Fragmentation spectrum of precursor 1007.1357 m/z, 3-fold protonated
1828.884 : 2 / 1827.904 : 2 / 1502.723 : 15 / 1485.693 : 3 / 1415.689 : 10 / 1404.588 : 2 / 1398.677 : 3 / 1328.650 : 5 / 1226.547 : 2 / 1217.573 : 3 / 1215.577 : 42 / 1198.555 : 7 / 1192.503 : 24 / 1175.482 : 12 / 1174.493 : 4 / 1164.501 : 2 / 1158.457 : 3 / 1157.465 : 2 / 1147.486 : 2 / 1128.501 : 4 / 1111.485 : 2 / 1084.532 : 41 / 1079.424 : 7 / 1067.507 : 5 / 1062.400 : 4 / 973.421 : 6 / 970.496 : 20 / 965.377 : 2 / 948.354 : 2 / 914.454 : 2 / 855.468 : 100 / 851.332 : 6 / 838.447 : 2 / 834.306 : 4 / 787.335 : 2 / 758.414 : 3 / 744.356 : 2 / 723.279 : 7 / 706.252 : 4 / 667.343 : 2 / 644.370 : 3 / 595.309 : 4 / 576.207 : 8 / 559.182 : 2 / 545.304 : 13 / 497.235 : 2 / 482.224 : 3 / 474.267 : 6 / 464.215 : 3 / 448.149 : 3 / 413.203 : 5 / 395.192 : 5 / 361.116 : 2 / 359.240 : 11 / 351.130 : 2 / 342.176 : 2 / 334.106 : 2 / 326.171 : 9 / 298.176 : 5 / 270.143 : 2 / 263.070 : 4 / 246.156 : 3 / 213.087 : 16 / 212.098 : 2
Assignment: DM[+15.9949]ANQFQGGGGLPDISSLMNDPNVADLAR
How sure: secure, 99%
Elemental formula: C125H199N37O46S2; Precursor mass error: +1.4 ppm; Matched intensity: 89%; Bond coverage: 23 of 28; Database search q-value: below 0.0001; Taxon: Sordaria macrospora; Measured neutral mass: 3018.385 Da; Order taken from the database: D1-M2, P13-D14, A28-R29
Ions assigned: 213.087 -> internal PD; 246.156 -> y2; 263.070 -> b2; 326.171 -> internal LPD; 334.106 -> b3; 359.240 -> y3; 361.116 -> internal MND; 413.203 -> internal PDIS; 448.149 -> b4; 474.267 -> y4; 497.235 -> internal PNVAD; 545.304 -> y5; 559.182 -> b5-NH3; 576.207 -> b5; 644.370 -> y6; 706.252 -> b6-NH3; 723.279 -> b6; 758.414 -> y7; 787.335 -> b7-CH4SO; 834.306 -> b7-NH3; 838.447 -> y8-NH3; 851.332 -> b7; 855.468 -> y8; 914.454 -> y17++; 948.354 -> b9-NH3; 965.377 -> b9; 970.496 -> y9; 1062.400 -> b11-NH3; 1067.507 -> y10-NH3; 1079.424 -> b11; 1084.532 -> y10; 1128.501 -> b12-CH4SO; 1164.501 -> a12; 1174.493 -> b12-H2O; 1175.482 -> b12-NH3; 1192.503 -> b12; 1198.555 -> y11-NH3; 1215.577 -> y11; 1328.650 -> y12; 1398.677 -> y13-NH3; 1404.588 -> b14; 1415.689 -> y13; 1485.693 -> y14-NH3; 1502.723 -> y14; 1827.904 -> y17

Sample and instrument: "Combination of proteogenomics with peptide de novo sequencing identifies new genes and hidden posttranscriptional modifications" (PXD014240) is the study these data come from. The sample is from Sordaria macrospora. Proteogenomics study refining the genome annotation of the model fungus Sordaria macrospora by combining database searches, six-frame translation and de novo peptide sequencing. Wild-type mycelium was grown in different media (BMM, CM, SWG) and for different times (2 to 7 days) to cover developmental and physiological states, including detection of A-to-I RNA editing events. The peptides result from digestion with trypsin.